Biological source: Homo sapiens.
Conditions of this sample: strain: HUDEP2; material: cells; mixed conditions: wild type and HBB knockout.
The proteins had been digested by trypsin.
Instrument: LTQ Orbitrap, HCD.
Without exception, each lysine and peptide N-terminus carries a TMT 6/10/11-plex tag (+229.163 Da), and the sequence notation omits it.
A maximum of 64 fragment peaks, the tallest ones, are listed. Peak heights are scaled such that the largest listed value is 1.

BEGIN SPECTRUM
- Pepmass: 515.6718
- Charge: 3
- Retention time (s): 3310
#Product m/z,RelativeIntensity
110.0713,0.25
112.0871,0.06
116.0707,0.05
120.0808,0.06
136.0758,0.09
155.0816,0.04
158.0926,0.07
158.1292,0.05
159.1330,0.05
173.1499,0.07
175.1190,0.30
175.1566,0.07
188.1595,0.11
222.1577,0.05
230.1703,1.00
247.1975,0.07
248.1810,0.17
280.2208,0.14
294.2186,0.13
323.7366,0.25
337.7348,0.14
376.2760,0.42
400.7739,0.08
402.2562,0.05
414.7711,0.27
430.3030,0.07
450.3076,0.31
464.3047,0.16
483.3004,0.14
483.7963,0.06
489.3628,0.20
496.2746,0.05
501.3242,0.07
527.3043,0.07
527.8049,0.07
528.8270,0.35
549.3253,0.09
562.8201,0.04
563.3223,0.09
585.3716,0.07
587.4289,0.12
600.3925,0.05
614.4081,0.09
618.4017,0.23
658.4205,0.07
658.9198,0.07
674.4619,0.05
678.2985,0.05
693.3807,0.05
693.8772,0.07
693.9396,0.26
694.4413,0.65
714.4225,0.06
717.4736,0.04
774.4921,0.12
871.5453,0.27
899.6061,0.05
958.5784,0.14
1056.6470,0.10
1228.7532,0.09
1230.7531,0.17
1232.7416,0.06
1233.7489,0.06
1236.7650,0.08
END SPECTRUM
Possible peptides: {"KSPGVEIK": "99%"}
Elemental formula: C62[13C]12H128N13[15N]3O18; Mass error: +1.9 ppm; Intensity explained: 44%; Protein match: BTB/POZ domain-containing protein KCTD3 (KCTD3, Q9Y597); Protein's organism: Homo sapiens; Measured neutral mass: 1543.994 Da; Residues whose order the peaks leave open: none
Peaks accounted for: 230.1703 [intact tag] | 294.2186 [b1²⁺] | 337.7348 [b2²⁺] | 376.2760 [y1] | 414.7711 [b4²⁺] | 464.3047 [b5²⁺] | 489.3628 [y2] | 496.2746 [PGVEI internal] | 528.8270 [b6²⁺] | 585.3716 [b7²⁺] | 587.4289 [b1] | 600.3925 [y3-H2O] | 618.4017 [y3] | 674.4619 [b2] | 717.4736 [y4] | 774.4921 [y5] | 871.5453 [y6] | 958.5784 [y7] | 1056.6470 [b6]